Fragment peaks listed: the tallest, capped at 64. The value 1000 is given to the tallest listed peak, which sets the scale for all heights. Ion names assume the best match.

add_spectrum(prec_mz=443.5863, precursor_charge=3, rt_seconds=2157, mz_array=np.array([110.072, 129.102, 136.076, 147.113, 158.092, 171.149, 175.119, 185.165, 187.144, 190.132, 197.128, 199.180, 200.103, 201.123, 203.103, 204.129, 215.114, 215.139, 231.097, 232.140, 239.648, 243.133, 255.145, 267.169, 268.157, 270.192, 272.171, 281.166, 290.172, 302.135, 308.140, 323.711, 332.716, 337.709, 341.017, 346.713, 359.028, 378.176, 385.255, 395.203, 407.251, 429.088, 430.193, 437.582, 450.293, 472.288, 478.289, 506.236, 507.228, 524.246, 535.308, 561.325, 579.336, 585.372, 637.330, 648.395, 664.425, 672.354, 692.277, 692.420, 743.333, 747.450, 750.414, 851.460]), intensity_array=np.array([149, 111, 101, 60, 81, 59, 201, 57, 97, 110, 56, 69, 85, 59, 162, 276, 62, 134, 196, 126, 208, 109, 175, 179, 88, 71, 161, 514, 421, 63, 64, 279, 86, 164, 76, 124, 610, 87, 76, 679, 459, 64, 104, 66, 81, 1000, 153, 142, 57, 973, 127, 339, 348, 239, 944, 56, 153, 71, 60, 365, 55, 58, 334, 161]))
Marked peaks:
175.12	y1
232.14	y2
395.20	y3
524.25	y4
637.33	y5
750.41	y6
851.46	y7
270.19	b2
407.25	b3
204.13	b3++
478.29	b4
239.65	b4++
579.34	b5
290.17	b5++
692.42	b6
346.71	b6++
158.09	y1-NH3
215.11	y2-NH3
378.18	y3-NH3
506.24	y4-H2O
561.33	b5-H2O
281.17	b5-H2O++
337.71	b6-H2O++
450.29	a4
664.43	a6
437.58	precursor-H2O+++
187.14	TL-CO internal
197.13	TL-H2O internal
215.14	TL internal
243.13	LE internal
110.07	imm(H)
136.08	imm(Y)
ID: RIHATLLEYGR, 99%
Modifications: none
Elemental formula: C59H97N19O16
Share of listed intensity explained: 63%
Taxon: Homo sapiens
Neutral mass: 1327.737 Da
Order not fixed by the main ion series: R1-I2
Probable co-eluting peptide: TEAQANQISLPR (3+, m/z 443.24): b2 231.10, y2 272.17, b3 302.14, y3 385.26, b4 430.19, y4 472.29, y5 585.37, b7 743.33

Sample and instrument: Source organism: Homo sapiens. The fragments were produced by HCD.